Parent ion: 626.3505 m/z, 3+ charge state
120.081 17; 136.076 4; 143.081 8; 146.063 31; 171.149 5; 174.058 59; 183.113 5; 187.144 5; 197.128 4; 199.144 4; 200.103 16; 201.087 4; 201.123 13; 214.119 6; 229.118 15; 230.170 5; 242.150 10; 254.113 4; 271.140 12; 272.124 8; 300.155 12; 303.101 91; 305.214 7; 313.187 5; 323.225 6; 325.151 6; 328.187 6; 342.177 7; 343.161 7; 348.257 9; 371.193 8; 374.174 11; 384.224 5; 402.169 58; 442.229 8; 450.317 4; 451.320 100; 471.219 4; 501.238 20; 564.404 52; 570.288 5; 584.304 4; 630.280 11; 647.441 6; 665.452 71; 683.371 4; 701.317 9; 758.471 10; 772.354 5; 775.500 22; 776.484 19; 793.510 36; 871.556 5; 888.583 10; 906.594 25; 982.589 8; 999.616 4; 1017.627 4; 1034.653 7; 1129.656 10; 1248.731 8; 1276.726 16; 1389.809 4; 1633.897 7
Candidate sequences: {"[Acetyl]-MEVVEAAAQLQTLK[TMTpro]": 0.99}
Modifications: acetylation on the N-terminus and a TMTpro tag on K14
Elemental formula: C76[13C]7H142N18[15N]2O26S
Calculated monoisotopic mass: 1876.0300 Da
Mass error: -0.2 ppm
Share of listed intensity explained: 83%
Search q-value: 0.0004
Source protein: H/ACA ribonucleoprotein complex non-core subunit NAF1 (Naf1, Q52KK4)
Neutral mass: 1876.030 Da
Order not fixed by the main ion series: none
Peak annotations: 143.08 -> internal AA, 146.06 -> a1+, 171.15 -> internal VV-CO, 174.06 -> b1+, 199.14 -> internal VV, 200.10 -> internal AQ, 201.09 -> internal EA, 201.12 -> internal EV-CO, 214.12 -> internal AAA, 229.12 -> internal EV, 242.15 -> internal QL, 254.11 -> internal EAA-H2O, 271.14 -> internal AAQ, 272.12 -> internal EAA, 300.16 -> internal VEA, 303.10 -> b2+, 305.21 -> whole tag, 313.19 -> internal AQL, 328.19 -> internal EVV, 342.18 -> internal AAAQ, 343.16 -> internal EAAA, 371.19 -> internal VEAA, 374.17 -> a3+, 384.22 -> internal AAQL, 402.17 -> b3+, 451.32 -> y1+, 501.24 -> b4+, 564.40 -> y2+, 630.28 -> b5+, 647.44 -> y3-H2O+, 665.45 -> y3+, 701.32 -> b6+, 772.35 -> b7+, 775.50 -> y4-H2O+, 776.48 -> y4-NH3+, 793.51 -> y4+, 888.58 -> y5-H2O+, 906.59 -> y5+, 1017.63 -> y6-NH3+, 1034.65 -> y6+

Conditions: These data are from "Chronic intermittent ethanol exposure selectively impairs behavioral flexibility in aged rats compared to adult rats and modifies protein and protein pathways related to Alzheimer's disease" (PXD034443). The sample was taken from Rattus norvegicus. Experimental condition: material: hippocampus; time: aged (70 weeks old at start); tmt mix: ethanol gavage and water gavage rats; fraction: 1. The enzyme used for digestion was trypsin. MS used: Q Exactive HF.